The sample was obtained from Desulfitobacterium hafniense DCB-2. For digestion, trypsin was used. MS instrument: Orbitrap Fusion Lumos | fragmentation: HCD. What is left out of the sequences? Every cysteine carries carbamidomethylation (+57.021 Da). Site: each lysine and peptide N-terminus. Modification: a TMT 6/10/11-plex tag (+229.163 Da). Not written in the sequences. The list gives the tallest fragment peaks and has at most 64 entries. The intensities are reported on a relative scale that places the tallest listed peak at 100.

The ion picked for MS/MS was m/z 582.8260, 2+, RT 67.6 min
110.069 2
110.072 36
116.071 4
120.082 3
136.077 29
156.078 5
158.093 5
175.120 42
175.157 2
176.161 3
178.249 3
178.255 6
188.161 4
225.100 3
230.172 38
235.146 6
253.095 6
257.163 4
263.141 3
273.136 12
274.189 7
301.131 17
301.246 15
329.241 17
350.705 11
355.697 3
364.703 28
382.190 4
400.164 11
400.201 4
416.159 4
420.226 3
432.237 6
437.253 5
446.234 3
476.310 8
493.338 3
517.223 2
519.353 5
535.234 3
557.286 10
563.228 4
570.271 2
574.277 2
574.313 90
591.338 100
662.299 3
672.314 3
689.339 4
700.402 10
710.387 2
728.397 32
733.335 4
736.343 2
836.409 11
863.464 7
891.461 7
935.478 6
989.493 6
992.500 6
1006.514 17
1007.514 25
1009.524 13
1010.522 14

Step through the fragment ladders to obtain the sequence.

Neutral precursor mass: 1163.637 Da, from m/z 582.8260 at charge 2+.

Reading the y ions from the C-terminus, with water plus a proton (19.018) as the start:
y1 175.120: +156.102 = R
y2 274.189: +99.069 = V
y3 437.253: +163.064 = Y
y4 574.313: +137.060 = H
y5 689.339: +115.026 = D
y6 836.409: +147.070 = F
From the end of the y ladder to the whole peptide (MH+): 328.24 = V with the terminal +229.16

Start at 1.007 (a proton) and follow the b series from the N-terminus:
b1 329.241: +328.234 = V with the terminal +229.16
b2 476.310: +147.069 = F
b3 591.338: +115.028 = D
b4 728.397: +137.059 = H
b5 891.461: +163.064 = Y
MH+ less water exceeds the last b ion by 255.17, corresponding to a gap (could be R + V, in either order)

Assigned peptide VFDHYVR, theoretical mass 1163.629 Da.

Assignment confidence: 99%
Marked peaks: b3+ = 591.338, y4+ = 574.313, y1+ = 175.120, cleaved tag = 230.172, immonium H = 110.072, b4+ = 728.397, immonium Y = 136.077, b4++ = 364.703, int. HY = 301.131, b1+ = 329.241, a1+ = 301.246, int. HY-CO = 273.136, y6+ = 836.409, int. FDH = 400.164, y4-NH3+ = 557.286, a4+ = 700.402, b2+ = 476.310, y2+ = 274.189, a5+ = 863.464, b5+ = 891.461, int. YV-CO = 235.146, int. DH = 253.095, y1-NH3+ = 158.093, y3+ = 437.253, int. HYV = 400.201, y2-NH3+ = 257.163, int. FDHY = 563.228, int. DHY = 416.159, y5+ = 689.339, y3-NH3+ = 420.226, int. YV = 263.141, b5++ = 446.234, immonium F = 120.082, y5-NH3+ = 672.314, int. DH-CO = 225.100, b4-H2O++ = 355.697, b4-H2O+ = 710.387